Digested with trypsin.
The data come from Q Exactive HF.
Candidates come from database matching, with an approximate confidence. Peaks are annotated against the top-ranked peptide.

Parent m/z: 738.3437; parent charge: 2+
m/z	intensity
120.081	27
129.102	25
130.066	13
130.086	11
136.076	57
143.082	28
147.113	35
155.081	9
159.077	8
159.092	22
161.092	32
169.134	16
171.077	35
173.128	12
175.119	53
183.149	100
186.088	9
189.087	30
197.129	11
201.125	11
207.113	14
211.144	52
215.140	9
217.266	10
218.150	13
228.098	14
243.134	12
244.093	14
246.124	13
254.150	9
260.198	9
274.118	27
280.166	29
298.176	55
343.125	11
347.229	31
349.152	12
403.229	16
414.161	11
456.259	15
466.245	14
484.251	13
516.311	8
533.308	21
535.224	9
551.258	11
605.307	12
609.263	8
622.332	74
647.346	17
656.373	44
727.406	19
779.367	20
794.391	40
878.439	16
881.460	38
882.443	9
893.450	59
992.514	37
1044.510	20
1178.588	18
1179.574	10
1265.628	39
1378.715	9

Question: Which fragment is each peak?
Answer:
y1 147.113
y2 260.198
y3 347.229
y4 533.308
y5 647.346
y7 881.460
y8 1044.510
b2 189.087
y1-H2O 129.102
y1-NH3 130.086
b2-H2O 171.077
b3-H2O 228.098
b4-H2O 343.125
b5-H2O 414.161
a2 161.092
int GDA 244.093
int SFN 349.152
imm. F 120.081
imm. Y 136.076
imm. W 159.092

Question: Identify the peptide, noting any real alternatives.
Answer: STGDAYSFNWSIK (high)

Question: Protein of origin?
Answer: Pyrimidine/purine nucleotide 5'-monophosphate nucleosidase (PMI2297, B4F2E5, Proteus mirabilis), residues 342 to 354.

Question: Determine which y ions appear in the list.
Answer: y1, y2, y3, y4, y5, y7 and y8.

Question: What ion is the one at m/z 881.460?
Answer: That's y7 at m/z 881.460, in other words the last 7 residues (SFNWSIK), charge 1+.

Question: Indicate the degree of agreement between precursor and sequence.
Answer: The calculated value is m/z 738.3437, and the resulting error is 0.0 ppm.